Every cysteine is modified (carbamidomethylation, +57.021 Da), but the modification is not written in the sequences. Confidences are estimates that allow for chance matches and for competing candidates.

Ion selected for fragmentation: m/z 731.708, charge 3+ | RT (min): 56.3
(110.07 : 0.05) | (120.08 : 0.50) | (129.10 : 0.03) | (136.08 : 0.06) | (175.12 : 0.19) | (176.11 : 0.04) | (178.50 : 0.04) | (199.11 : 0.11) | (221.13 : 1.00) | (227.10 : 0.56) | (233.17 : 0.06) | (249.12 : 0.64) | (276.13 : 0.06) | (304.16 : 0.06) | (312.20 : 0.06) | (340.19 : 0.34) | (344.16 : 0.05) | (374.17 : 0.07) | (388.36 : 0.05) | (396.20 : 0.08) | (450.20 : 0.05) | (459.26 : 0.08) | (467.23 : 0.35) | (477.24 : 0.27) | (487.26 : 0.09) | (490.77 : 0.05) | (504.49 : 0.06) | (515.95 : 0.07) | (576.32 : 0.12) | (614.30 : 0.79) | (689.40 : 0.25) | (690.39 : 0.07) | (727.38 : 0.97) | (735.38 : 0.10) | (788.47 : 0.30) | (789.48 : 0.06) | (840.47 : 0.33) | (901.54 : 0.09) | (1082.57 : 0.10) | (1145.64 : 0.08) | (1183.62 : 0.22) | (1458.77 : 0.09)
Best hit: TFFPEIFQTNQLLFYER [very high, 99%]
Mods: none
Molecular formula: C106H149N23O28
Monoisotopic mass: 2192.0942 Da
Protein: SHC SH2 domain-binding protein 1 (SHCBP1, Q8NEM2)
Protein positions: 65-81
Protein's organism: Homo sapiens
Peak assignments: 120.08 imm(F); 136.08 imm(Y); 175.12 y1; 199.11 int PE-CO; 221.13 a2; 227.10 int PE; 249.12 b2; 276.13 int FQ; 304.16 y2; 340.19 int PEI; 344.16 int QTN; 396.20 b3; 450.20 y3-NH3; 467.23 y3; 487.26 int FPEI; 614.30 y4; 727.38 y5; 735.38 b6; 840.47 y6; 1082.57 y8; 1183.62 y9

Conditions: The biological source of the sample is Homo sapiens. Cleavage enzyme: trypsin. Fragmented by HCD.